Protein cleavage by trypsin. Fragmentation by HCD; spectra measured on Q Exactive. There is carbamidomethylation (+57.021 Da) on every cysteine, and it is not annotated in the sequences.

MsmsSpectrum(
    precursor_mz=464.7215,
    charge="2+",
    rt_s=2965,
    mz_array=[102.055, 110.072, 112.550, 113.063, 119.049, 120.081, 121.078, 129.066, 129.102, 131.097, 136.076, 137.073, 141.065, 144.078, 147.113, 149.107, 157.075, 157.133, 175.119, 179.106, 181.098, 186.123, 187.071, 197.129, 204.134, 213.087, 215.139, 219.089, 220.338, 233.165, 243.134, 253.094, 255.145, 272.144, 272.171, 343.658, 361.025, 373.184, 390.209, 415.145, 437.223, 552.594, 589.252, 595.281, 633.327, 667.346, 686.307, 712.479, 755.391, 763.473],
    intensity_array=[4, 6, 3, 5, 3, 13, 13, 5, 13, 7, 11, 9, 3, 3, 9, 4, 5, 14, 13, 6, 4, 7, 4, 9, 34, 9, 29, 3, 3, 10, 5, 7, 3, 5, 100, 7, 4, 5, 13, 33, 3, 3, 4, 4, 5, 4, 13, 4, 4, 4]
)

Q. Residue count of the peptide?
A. 8 residues in total.

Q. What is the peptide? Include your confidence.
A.
* ELPDSDPR - 0.90

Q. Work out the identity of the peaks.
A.
| m/z | ion |
|---|---|
| 175.119 | y1 |
| 272.171 | y2 |
| 589.252 | y5 |
| 686.307 | y6 |
| 343.658 | y6^2+ |
| 243.134 | b2 |
| 255.145 | y2-17 |
| 102.055 | a1 |
| 215.139 | a2 |
| 415.145 | PDSD internal |

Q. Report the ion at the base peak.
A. The ion at m/z 272.171 is y2, corresponding to the last 2 residues (PR), charge 1+.

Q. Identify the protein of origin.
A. Tyrosinase copper-binding domain-containing protein (LOC112286873, A0A2K1K1L4), residues 108 to 115.

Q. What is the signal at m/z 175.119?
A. At m/z 175.119: y1, corresponding to the last residue (R), charge 1+.

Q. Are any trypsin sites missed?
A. Zero.